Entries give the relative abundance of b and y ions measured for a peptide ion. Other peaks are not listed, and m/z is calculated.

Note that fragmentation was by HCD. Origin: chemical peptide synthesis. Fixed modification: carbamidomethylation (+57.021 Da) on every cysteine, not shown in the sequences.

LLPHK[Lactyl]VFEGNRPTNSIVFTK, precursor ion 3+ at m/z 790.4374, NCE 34
(1708.902,7) y15
(1609.833,11) y14
(1462.765,14) y13
(1333.722,8) y12
(1072.068,61) y18(2+)
(1023.542,43) y17(2+)
(1006.557,20) y9
(988.042,8) b17(2+)
(955.013,100) y16(2+)
(938.507,6) b16(2+)
(881.965,15) b15(2+)
(854.954,69) y15(2+)
(805.420,36) y14(2+)
(760.472,5) b6
(731.886,8) y13(2+)
(694.413,4) y6
(667.365,18) y12(2+)
(661.403,7) b5
(494.297,30) y4
(461.287,5) b4
(395.229,78) y3
(248.160,85) y2
(227.175,30) b2
(147.113,62) y1

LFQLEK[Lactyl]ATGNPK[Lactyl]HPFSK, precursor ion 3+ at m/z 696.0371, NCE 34
(1455.759,12) y12
(1255.643,37) y11
(1184.606,35) y10
(1083.558,27) y9
(912.494,94) y7
(853.449,11) b14(2+)
(849.446,12) y14(2+)
(728.383,9) y12(2+)
(628.325,12) y11(2+)
(615.325,20) y5
(478.266,100) y4
(456.751,26) y7(2+)
(389.218,25) b3
(261.160,30) b2
(234.145,28) y2
(147.113,34) y1

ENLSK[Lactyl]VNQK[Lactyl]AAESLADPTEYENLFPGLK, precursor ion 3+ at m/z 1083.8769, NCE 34
(1593.780,11) y14
(1522.742,8) y13
(1407.715,29) y12
(1310.663,7) y11
(1185.611,9) b9
(1080.572,17) y9
(985.495,5) b8
(917.509,8) y8
(788.466,9) y7
(743.393,12) b6
(704.361,6) y12(2+)
(674.424,4) y6
(644.325,7) b5
(561.340,24) y5
(414.271,100) y4
(357.177,10) b3
(317.218,11) y3
(244.093,22) b2
(147.113,17) y1

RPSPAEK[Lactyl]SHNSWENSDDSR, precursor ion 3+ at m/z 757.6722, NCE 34
(1209.477,43) y10
(1095.434,40) y9
(1062.533,15) b9
(1008.402,28) y8
(1005.433,9) b17(2+)
(925.474,41) b8
(838.442,23) b7
(822.322,29) y7
(725.347,11) b12(2+)
(693.280,19) y6
(638.326,18) b6
(632.307,36) b11(2+)
(588.791,38) b10(2+)
(579.237,7) y5
(531.770,24) b9(2+)
(509.283,10) b5
(377.178,23) y3
(262.151,100) y2
(254.161,6) b2
(175.119,44) y1

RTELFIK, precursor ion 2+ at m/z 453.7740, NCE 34
(760.435,27) b6
(647.351,100) b5
(520.349,2) y4
(500.283,64) b4
(407.265,2) y3
(387.199,23) b3
(260.197,15) y2
(258.156,2) b2
(147.113,64) y1

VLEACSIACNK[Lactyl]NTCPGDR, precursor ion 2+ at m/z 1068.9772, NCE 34
(444.220,100) y4
(413.239,17) b4
(342.202,24) b3
(213.160,36) b2
(175.119,36) y1

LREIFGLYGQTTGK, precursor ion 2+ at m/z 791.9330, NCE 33
(1436.753,13) b13
(1379.732,19) b12
(1278.684,19) b11
(1177.636,46) b10
(1071.547,28) y10
(1049.578,40) b9
(992.556,48) b8
(924.479,14) y9
(829.493,67) b7
(754.373,20) y7
(716.409,13) b6
(659.388,16) b5
(639.846,8) b11(2+)
(591.310,27) y6
(512.319,11) b4
(406.230,32) y4
(305.182,56) y3
(270.192,6) b2
(204.134,100) y2
(147.113,73) y1